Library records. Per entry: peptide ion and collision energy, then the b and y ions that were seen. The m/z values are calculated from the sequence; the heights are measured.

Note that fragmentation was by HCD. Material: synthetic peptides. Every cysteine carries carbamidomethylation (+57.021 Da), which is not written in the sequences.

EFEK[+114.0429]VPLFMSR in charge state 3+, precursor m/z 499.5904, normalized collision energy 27
175.119 : 5 y1
262.151 : 7 y2
270.634 : 4 y4^2+
277.118 : 5 b2
375.702 : 68 y6^2+
393.191 : 24 y3
406.161 : 1 b3
540.260 : 100 y4
546.305 : 2 y8^2+
610.826 : 2 y9^2+
618.310 : 5 b9^2+
648.299 : 2 b4
653.344 : 30 y5
747.367 : 7 b5
750.397 : 93 y6
849.465 : 4 y7
957.504 : 2 b7

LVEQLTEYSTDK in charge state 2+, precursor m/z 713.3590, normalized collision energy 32
147.113 : 8 y1
213.160 : 76 b2
262.140 : 13 y2
342.202 : 16 b3
363.187 : 19 y3
422.190 : 2 y7^2+
450.219 : 46 y4
470.261 : 16 b4
478.732 : 1 y8^2+
607.283 : 1 y10^2+
613.283 : 57 y5
742.325 : 37 y6
843.373 : 100 y7
956.457 : 65 y8
1084.516 : 28 y9
1213.558 : 75 y10
1312.627 : 8 y11

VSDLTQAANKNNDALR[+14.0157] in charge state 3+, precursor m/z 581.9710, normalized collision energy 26
187.108 : 15 b2
189.135 : 1 y1
302.135 : 14 b3
373.256 : 5 y3
415.219 : 3 b4
422.735 : 2 y7^2+
479.757 : 4 y8^2+
488.283 : 3 y4
515.275 : 8 y9^2+
516.266 : 2 b5
550.794 : 15 y10^2+
602.326 : 3 y5
614.823 : 17 y11^2+
665.347 : 53 y12^2+
715.362 : 1 b7
716.369 : 5 y6
721.889 : 22 y13^2+
779.403 : 84 y14^2+
822.919 : 100 y15^2+
844.464 : 2 y7
958.506 : 3 y8
1029.544 : 3 y9
1100.581 : 2 y10

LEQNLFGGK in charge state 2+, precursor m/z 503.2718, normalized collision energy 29
147.113 : 15 y1
204.134 : 6 y2
243.134 : 100 b2
261.156 : 51 y3
382.208 : 6 y7^2+
408.224 : 52 y4
485.235 : 7 b4
521.308 : 20 y5
635.351 : 55 y6
745.388 : 8 b6
763.410 : 75 y7
892.452 : 60 y8

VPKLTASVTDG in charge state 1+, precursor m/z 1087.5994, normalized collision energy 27
197.128 : 4 b2
292.114 : 2 y3
325.223 : 11 b3
438.307 : 25 b4
539.355 : 23 b5
610.392 : 40 b6
650.299 : 4 y7
697.424 : 46 b7
763.383 : 8 y8
796.493 : 100 b8
891.478 : 18 y9
897.540 : 37 b9
988.531 : 12 y10
1012.567 : 44 b10

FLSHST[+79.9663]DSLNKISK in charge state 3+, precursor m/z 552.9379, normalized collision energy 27
147.113 : 8 y1
234.145 : 13 y2
261.160 : 22 b2
295.187 : 2 y5^2+
347.229 : 5 y3
348.192 : 3 b3
351.729 : 6 y6^2+
395.245 : 29 y7^2+
452.759 : 8 y8^2+
475.324 : 4 y4
485.251 : 5 b4
572.283 : 4 b5
586.782 : 4 y10^2+
589.367 : 21 y5
655.311 : 19 y11^2+
698.827 : 100 y12^2+
702.451 : 5 y6
712.334 : 5 b12^2+
755.369 : 23 y13^2+
755.851 : 19 b13^2+
789.483 : 3 y7
868.324 : 7 b7
955.356 : 6 b8
1182.483 : 3 b10

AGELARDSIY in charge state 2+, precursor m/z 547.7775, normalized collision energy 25
129.066 : 8 b2
182.081 : 100 y1
258.108 : 22 b3
295.165 : 8 y2
371.193 : 7 b4
400.698 : 17 b8^2+
419.227 : 1 y7^2+
442.230 : 2 b5
457.241 : 8 b9^2+
483.748 : 2 y8^2+
512.259 : 2 y9^2+
598.331 : 4 b6
653.325 : 8 y5
713.358 : 2 b7
724.362 : 23 y6
800.390 : 32 b8
837.446 : 15 y7
913.474 : 77 b9
966.489 : 3 y8
1023.511 : 3 y9

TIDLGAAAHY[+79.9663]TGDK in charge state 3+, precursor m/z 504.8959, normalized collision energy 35
147.113 : 56 y1
215.139 : 35 b2
262.140 : 9 y2
319.161 : 11 y3
330.166 : 29 b3
400.652 : 27 y6^2+
420.209 : 24 y4
436.171 : 10 y7^2+
471.689 : 38 y8^2+
507.208 : 26 y9^2+
535.719 : 100 y10^2+
592.261 : 14 y11^2+
649.774 : 14 y12^2+
663.239 : 65 y5
800.297 : 68 y6
871.335 : 72 y7
942.372 : 64 y8
1013.409 : 11 y9
1070.430 : 60 y10

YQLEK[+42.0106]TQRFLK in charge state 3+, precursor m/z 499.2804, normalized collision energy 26
147.113 : 3 y1
292.129 : 15 b2
481.793 : 5 y7^2+
546.314 : 13 y8^2+
602.856 : 100 y9^2+
666.885 : 23 y10^2+
691.425 : 1 y5
792.473 : 2 y6
962.578 : 1 y7

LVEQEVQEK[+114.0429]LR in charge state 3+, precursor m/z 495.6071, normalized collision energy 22
175.119 : 5 y1
213.160 : 28 b2
288.203 : 7 y2
330.195 : 2 y4^2+
342.202 : 3 b3
394.225 : 5 y5^2+
443.759 : 5 y6^2+
470.261 : 2 b4
508.280 : 3 y7^2+
530.341 : 9 y3
572.309 : 8 y8^2+
599.304 : 16 b5
636.831 : 100 y9^2+
659.383 : 21 y4
686.365 : 28 y10^2+
698.372 : 6 b6
787.442 : 22 y5
886.510 : 6 y6
1015.553 : 6 y7

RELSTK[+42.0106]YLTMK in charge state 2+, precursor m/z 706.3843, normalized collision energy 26
147.113 : 52 y1
278.153 : 70 y2
286.151 : 3 b2
379.201 : 81 y3
399.235 : 7 b3
460.745 : 33 b7^2+
486.267 : 4 b4
492.285 : 27 y4
517.287 : 21 b8^2+
567.811 : 80 b9^2+
587.315 : 7 b5
633.332 : 7 b10^2+
655.348 : 15 y5
757.420 : 68 b6
825.454 : 3 y6
920.484 : 75 b7
1013.534 : 4 y8
1033.568 : 93 b8
1126.618 : 3 y9
1134.615 : 100 b9
1255.660 : 8 y10
1265.656 : 71 b10